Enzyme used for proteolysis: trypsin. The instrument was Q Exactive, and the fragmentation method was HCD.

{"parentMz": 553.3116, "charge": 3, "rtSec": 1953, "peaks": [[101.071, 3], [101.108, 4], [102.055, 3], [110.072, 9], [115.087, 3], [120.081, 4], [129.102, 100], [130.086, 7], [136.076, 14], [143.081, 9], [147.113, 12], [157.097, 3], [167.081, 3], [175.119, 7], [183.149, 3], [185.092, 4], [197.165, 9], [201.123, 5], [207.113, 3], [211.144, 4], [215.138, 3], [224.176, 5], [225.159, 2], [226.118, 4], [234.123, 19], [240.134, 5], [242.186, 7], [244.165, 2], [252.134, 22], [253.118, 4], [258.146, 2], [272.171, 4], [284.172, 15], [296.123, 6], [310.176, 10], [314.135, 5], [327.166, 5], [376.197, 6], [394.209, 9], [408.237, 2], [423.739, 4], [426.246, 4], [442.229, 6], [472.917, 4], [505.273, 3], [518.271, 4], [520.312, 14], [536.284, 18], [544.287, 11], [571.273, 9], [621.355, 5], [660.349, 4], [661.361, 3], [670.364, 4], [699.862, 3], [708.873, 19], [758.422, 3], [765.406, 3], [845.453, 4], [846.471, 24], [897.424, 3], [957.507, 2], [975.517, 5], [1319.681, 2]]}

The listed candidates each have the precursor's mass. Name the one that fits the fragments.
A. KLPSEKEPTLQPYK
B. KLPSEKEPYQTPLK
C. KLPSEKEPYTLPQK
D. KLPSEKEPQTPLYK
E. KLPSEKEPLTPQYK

It's D: KLPSEKEPQTPLYK.

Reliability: 0.99
Annotation: 101.07 [immonium Q], 101.11 [a1], 102.06 [immonium E], 129.10 [y1-H2O], 130.09 [y1-NH3], 136.08 [immonium Y], 147.11 [y1], 224.18 [b2-H2O], 225.16 [b2-NH3], 242.19 [b2], 296.12 [internal-PSE-H2O], 310.18 [y2], 314.14 [internal-PSE], 327.17 [internal-PQT], 423.74 [y7++], 442.23 [internal-PSEK], 472.92 [y12+++], 520.31 [y4], 571.27 [internal-PSEKE], 621.36 [y5], 660.35 [y11++], 699.86 [y12-H2O++], 708.87 [y12++], 765.41 [y13++], 846.47 [y7], 957.51 [y8-H2O], 975.52 [y8], 1319.68 [y11]